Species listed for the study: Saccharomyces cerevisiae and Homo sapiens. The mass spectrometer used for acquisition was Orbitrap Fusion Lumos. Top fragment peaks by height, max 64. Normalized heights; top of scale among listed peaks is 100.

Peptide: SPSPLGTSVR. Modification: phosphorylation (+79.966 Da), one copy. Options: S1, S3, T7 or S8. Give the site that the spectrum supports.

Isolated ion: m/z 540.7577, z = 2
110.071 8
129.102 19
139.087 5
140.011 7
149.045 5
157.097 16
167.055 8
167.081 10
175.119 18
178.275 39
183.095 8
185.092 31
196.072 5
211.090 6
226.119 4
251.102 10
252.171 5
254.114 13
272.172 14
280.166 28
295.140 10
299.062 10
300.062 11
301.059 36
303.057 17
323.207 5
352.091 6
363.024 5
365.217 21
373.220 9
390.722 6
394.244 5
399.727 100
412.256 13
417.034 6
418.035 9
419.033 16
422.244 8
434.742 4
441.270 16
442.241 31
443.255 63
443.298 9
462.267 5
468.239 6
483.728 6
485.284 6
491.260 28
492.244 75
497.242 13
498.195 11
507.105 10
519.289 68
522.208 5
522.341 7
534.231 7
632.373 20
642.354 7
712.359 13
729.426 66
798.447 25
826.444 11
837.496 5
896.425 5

The site of modification is S3; the peptide is SPS[+79.9663]PLGTSVR. It is S3, and not S1, that fits b2 at 185.092, y9²⁺ at 497.242 and y8 at 896.425. Ion(s) y7²⁺ at 365.217, y5 at 519.289 and y7 at 729.426: match for S3, no match for T7. Checked against y7²⁺ at 365.217, y5 at 519.289 and y7 at 729.426: S3 fits, no fit for S8.

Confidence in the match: confident
Fragment ions: 157.097: a2, 167.081: b2-H2O, 175.119: y1, 185.092: b2, 254.114: b3-H3PO4, 352.091: b3, 365.217: y7²⁺, 399.727: y8-H3PO4²⁺, 462.267: y4, 497.242: y9²⁺, 519.289: y5, 632.373: y6, 729.426: y7, 798.447: y8-H3PO4, 896.425: y8